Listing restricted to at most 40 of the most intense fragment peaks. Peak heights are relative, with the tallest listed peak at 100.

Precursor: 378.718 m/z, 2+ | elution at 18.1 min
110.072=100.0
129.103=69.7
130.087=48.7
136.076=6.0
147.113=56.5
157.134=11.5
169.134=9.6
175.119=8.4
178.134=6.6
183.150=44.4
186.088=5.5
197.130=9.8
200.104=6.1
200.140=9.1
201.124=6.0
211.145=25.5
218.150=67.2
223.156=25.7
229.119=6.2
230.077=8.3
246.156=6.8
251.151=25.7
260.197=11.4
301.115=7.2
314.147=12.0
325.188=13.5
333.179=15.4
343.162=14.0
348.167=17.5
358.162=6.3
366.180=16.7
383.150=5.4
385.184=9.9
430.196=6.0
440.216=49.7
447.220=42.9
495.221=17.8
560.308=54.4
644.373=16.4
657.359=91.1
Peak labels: y1+ +K at 147.113, y2+ +A at 218.150, y3+ +D at 333.179, y4+ +N at 447.220, y5+ +L at 560.308, y6+ +P at 657.359, b2+ +VP at 197.130, y1-H2O+ at 129.103, y1-NH3+ at 130.087, y2-H2O+ at 200.140, y2-NH3+ at 201.124, y4-NH3+ at 430.196, a2+ at 169.134, int. PL-CO at 183.150, int. PL at 211.145, int. ND at 230.077, int. NDA at 301.115, int. PLN at 325.188, int. LND at 343.162, int. PLND at 440.216
Likeliest peptide: VPLNDAK [confident]
Explained intensity: 67%
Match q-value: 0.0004
From protein: Probable sugar-binding periplasmic protein (HMPREF9195_00152, A0AA87NSF0)
Measured neutral mass: 755.421 Da

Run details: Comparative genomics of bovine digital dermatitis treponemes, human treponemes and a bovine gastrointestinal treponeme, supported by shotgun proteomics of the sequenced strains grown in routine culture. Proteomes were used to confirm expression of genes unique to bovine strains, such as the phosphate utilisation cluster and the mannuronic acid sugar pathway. Digestion: trypsin. Tandem mass spectra were obtained on Q Exactive.